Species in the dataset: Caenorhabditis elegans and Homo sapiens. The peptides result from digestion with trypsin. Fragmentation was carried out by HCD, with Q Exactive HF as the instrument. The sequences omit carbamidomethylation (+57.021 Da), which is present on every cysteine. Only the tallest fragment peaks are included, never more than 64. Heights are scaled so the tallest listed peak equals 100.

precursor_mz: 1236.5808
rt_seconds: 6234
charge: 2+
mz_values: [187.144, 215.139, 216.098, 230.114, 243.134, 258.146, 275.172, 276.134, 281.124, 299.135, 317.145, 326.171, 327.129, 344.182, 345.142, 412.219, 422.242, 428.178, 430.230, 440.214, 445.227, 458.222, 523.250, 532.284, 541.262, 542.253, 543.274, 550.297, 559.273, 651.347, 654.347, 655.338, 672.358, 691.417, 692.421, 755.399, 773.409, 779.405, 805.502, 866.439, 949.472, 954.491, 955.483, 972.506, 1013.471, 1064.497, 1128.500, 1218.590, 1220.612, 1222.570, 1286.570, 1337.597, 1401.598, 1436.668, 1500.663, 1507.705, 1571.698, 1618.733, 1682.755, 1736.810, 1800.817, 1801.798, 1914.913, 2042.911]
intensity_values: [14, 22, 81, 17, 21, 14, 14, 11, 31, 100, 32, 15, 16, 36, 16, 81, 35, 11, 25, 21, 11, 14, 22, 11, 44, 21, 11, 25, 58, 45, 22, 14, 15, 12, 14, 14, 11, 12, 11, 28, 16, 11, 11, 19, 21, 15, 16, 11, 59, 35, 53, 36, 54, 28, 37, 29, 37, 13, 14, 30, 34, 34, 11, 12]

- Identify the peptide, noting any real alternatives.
  NTTIEITQAVDGTDM(ox)SQTQFQK (99%)

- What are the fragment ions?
  b(3)-H2O	299.135
b(2)	216.098
b(4)-H2O	412.219
b(5)	559.273
y(12)	1401.598
y(11)	1286.570
y(5)	651.347
b(5)-H2O	541.262
y(13)	1500.663
y(14)	1571.698
int(TIE)	344.182
y(12)-CH4SO	1337.597
y(11)-CH4SO	1222.570
y(3)	422.242
y(16)	1800.817
b(3)	317.145
y(16)-CH4SO	1736.810
y(14)-CH4SO	1507.705
y(13)-CH4SO	1436.668
y(7)	866.439
y(4)	550.297
b(4)	430.230
b(6)-H2O	654.347
int(TI)	215.139
int(IE)	243.134
y(8)	1013.471
b(9)	972.506
int(TQ)	230.114
y(8)-CH4SO	949.472
y(9)	1128.500
y(9)-CH4SO	1064.497
int(TIE-H2O)	326.171
b(6)	672.358
y(2)	275.172
y(2)-NH3	258.146
int(TI-CO)	187.144
b(7)-H2O	755.399
y(6)	779.405
b(9)-NH3	955.483
int(TTIE)	445.227
b(7)	773.409
int(QF)	276.134
b(9)-H2O	954.491
y(4)-H2O	532.284

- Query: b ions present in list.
  b2, b3, b4, b5, b6, b7 and b9.

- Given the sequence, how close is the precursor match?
  -0.6 ppm, based on a calculated m/z of 1236.5816.